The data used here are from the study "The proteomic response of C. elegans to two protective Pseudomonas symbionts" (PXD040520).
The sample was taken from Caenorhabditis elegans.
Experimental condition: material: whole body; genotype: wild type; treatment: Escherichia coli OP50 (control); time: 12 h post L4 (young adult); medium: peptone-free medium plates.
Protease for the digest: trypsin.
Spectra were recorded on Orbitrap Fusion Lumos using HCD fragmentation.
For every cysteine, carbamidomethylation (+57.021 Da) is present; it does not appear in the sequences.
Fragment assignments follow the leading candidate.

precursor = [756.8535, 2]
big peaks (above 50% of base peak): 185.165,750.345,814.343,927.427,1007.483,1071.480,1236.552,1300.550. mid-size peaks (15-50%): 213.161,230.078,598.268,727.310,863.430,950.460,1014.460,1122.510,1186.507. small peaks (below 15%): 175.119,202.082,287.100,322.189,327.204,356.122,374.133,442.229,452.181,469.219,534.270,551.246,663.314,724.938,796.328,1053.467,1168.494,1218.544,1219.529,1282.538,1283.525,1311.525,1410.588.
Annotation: 175.12 y1 | 185.17 a2 | 202.08 int ND-CO | 213.16 b2 | 230.08 int ND | 287.10 int NDG | 322.19 y2 | 327.20 b3 | 374.13 int NDGS | 442.23 b4 | 534.27 y4-CH4SO | 598.27 y4 | 663.31 y5-CH4SO | 727.31 y5 | 750.35 y6-CH4SO | 796.33 y6-H2O | 814.34 y6 | 863.43 y7-CH4SO | 927.43 y7 | 950.46 y8-CH4SO | 1007.48 y9-CH4SO | 1014.46 y8 | 1053.47 y9-H2O | 1071.48 y9 | 1122.51 y10-CH4SO | 1168.49 y10-H2O | 1186.51 y10 | 1236.55 y11-CH4SO | 1282.54 y11-H2O | 1283.53 y11-NH3 | 1300.55 y11
Candidates: {"LVNDGSLSEEM(+15.99)FR": "99%"}
Modified residues: oxidation on M11
Theoretical neutral mass: 1511.6926 Da
Measured neutral mass: 1511.692 Da
Residues whose order the peaks leave open: L1-V2, E10-M11